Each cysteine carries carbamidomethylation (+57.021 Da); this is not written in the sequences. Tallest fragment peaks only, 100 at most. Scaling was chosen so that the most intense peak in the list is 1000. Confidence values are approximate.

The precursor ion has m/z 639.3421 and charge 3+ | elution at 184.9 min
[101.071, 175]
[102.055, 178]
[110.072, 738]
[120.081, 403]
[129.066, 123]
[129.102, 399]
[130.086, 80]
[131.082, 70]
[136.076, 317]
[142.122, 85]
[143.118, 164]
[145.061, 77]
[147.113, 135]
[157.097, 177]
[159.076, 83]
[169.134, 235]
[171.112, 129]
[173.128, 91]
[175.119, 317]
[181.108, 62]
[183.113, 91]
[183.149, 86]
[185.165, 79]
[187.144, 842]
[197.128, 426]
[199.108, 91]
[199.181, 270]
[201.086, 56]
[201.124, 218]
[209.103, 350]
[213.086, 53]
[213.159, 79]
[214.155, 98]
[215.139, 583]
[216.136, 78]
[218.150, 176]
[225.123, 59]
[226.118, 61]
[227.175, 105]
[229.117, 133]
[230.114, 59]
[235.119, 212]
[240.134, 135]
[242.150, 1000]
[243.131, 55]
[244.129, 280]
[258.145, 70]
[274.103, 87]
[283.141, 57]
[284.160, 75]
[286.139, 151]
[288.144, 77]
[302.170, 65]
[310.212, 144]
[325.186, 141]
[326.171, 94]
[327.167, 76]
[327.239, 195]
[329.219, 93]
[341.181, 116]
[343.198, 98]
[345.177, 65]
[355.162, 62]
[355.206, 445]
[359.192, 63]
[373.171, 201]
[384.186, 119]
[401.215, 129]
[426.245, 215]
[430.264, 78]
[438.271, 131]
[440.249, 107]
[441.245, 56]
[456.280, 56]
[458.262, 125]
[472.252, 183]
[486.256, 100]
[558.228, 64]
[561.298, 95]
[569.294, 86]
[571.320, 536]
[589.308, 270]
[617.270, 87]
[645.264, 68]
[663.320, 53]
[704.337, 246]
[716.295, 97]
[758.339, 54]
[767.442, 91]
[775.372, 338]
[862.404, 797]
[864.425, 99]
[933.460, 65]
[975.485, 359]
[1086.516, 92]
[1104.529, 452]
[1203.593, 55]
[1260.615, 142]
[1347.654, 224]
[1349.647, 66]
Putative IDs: {"AGLITLSGVELSADYAHAK": "95%"}
Molecular formula: C85H138N22O28
Precursor mass error: -0.3 ppm
Backbone bonds with an ion: 16 of 18
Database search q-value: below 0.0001
From protein: Ribosome-binding factor A (rbfA, Q7WHG3)
Position in protein: 37-55
Taxon: Bordetella bronchiseptica
Order not shown by the fragments: A1-G2, I4-T5
Annotated peaks: 101.071 a2; 102.055 immonium E; 110.072 immonium H; 129.066 b2; 129.102 y1-H2O; 130.086 y1-NH3; 136.076 immonium Y; 147.113 y1; 201.124 y2-NH3; 214.155 a3; 218.150 y2; 226.118 internal SGV-H2O; 240.134 internal LSG-H2O; 242.150 b3; 244.129 internal SGV; 258.145 internal LSG; 274.103 internal SAD; 284.160 internal TLS-H2O; 286.139 internal GVE; 302.170 internal TLS; 355.206 y3; 359.192 internal TLSG; 373.171 internal SGVE; 426.245 y4; 438.271 b5-H2O; 456.280 b5; 589.308 y5; 704.337 y6; 758.339 y7-NH3; 775.372 y7; 862.404 y8; 975.485 y9; 1086.516 y10-H2O; 1104.529 y10; 1203.593 y11; 1260.615 y12; 1347.654 y13

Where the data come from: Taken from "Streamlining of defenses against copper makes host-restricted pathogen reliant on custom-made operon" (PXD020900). In terms of species, the sample is from Bordetella bronchiseptica. Experimental condition: material: cells; medium: Stainer-Scholte medium. Protease for the digest: trypsin. The peptides were measured on Q Exactive.